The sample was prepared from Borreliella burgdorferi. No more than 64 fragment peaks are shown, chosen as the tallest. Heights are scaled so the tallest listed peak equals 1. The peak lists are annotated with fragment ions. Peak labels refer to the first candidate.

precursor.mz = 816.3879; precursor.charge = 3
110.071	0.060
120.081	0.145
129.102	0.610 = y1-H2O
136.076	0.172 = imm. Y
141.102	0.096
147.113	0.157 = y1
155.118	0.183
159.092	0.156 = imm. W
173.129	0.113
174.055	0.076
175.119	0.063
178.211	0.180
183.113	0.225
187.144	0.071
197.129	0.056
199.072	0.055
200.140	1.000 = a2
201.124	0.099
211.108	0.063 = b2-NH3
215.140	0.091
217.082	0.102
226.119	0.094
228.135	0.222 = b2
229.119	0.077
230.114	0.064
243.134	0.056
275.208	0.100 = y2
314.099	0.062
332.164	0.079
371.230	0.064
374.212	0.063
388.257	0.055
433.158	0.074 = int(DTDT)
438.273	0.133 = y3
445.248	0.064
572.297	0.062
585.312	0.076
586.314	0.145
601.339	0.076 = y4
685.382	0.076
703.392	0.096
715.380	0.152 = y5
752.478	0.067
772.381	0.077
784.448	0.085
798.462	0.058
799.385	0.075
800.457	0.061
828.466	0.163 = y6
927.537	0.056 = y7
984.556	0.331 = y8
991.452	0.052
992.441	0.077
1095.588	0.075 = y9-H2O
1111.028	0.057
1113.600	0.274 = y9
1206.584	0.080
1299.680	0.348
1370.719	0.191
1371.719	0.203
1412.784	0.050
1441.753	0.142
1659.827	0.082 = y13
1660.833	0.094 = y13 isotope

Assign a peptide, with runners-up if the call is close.
NIDTDTQW[Oxidation]AAW[Oxidation]EGVLNYYKK
Estimated probability: 99%
Close rivals: none found

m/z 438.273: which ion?
The peak at m/z 438.273 comes from y3, that is, the last 3 residues (YKK), charge 1+.

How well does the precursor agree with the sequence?
Computed m/z 816.3886, giving -0.9 ppm error.

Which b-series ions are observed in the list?
b2.

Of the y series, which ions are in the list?
y1, y2, y3, y4, y5, y6, y7, y8, y9 and y13.